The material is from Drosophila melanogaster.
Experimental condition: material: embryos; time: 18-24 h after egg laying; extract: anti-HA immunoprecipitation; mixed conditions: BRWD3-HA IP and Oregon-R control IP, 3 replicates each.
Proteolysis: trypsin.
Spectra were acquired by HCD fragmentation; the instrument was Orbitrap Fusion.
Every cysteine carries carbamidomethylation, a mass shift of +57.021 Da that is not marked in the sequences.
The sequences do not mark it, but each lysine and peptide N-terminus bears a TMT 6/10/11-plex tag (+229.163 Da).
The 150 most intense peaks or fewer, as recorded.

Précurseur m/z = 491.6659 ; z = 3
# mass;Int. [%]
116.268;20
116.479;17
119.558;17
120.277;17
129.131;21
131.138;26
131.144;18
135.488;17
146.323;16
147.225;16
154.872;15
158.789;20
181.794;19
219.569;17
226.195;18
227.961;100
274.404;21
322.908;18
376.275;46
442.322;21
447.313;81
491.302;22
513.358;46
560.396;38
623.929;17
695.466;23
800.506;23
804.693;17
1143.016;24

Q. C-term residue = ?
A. Lysine (K).

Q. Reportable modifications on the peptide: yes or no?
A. No modifications to list.

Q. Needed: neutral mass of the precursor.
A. Neutral mass: 1471.976 Da; formula: (m/z − 1.00728) × 3.

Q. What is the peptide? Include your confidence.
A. LVALSSLLAK (very high)

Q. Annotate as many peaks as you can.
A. 129.13: reporter; 131.14: reporter; 131.14: reporter; 376.28: y1; 442.32: b2; 447.31: y2; 513.36: b3; 560.40: y3; 695.47: b5-H2O; 800.51: b6